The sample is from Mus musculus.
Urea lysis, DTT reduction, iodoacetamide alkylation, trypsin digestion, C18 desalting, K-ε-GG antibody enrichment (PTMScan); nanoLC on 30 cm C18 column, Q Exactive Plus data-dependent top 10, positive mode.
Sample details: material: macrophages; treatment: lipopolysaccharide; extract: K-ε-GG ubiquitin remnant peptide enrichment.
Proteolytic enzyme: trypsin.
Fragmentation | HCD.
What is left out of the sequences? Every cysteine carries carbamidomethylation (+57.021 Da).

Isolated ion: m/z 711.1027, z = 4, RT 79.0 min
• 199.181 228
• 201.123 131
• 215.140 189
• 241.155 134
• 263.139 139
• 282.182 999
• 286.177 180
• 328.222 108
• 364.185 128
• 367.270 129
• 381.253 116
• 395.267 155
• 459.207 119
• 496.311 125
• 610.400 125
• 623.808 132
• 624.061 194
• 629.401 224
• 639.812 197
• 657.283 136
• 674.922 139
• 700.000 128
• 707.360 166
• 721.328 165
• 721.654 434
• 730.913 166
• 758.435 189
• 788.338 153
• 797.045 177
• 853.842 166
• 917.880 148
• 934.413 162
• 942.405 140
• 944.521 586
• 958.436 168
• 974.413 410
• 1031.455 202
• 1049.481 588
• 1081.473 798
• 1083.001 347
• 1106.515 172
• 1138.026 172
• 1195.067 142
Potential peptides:
* SVVPALITLLQM(+15.99)EHNFDIM(+15.99)NHACR (90%)
Calculated monoisotopic mass: 2840.3772 Da
Precursor mass error: +1.6 ppm
Share of listed intensity explained: 46%
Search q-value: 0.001
Protein's organism: Mus musculus
Residues whose order the peaks leave open: S1-V3, P4-L6, T8-L9, M12-D17, I18-M19, N20-R24
Peak assignments: y5+ at 657.28, y7++ at 459.21, y13++ at 853.84, y14++ at 917.88, y15++ at 974.41, y17++ at 1081.47, y17+++ at 721.33, y18++ at 1138.03, y21++++ at 639.81, b3+ at 286.18, y17-CH4SO++ at 1049.48, PAL internal at 282.18, LIT internal at 328.22, PALI internal at 395.27, PALIT internal at 496.31